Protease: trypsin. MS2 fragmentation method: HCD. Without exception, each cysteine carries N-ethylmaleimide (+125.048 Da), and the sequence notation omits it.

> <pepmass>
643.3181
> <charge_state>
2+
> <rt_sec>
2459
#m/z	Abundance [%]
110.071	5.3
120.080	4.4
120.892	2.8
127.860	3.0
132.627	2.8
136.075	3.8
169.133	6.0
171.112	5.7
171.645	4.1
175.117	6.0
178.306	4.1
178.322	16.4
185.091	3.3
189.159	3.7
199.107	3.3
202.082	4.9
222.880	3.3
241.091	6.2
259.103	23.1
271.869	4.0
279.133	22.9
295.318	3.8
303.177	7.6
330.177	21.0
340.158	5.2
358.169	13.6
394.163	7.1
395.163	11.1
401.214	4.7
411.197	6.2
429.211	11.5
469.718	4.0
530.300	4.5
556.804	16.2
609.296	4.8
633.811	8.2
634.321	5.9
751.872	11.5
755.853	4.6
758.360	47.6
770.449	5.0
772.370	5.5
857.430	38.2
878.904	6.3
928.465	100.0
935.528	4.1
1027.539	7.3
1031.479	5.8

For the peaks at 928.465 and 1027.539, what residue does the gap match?
Subtraction gives 99.074, which matches the residue mass of valine (V) (99.068).

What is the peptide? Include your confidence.
SGGGVAVCQVQR
Match probability: 99%

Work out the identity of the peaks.
y7 928.465
y5 758.360
y6 857.430
b4 259.103
a5 330.177
b5 358.169
b6 429.211
y2 303.177
y8 1027.539
b6-H2O 411.197
b4-H2O 241.091
y1 175.117
precursor-H2O++ 634.321
int. VA 171.112
b5-H2O 340.158
b3 202.082
a6 401.214
y4 530.300

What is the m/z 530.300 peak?
For m/z 530.300, the assignment is y4: the last 4 residues (QVQR), charge 1+.

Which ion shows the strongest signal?
m/z 928.465 represents y7, namely the last 7 residues (AVCQVQR), charge 1+.

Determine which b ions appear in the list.
b3, b4, b5 and b6.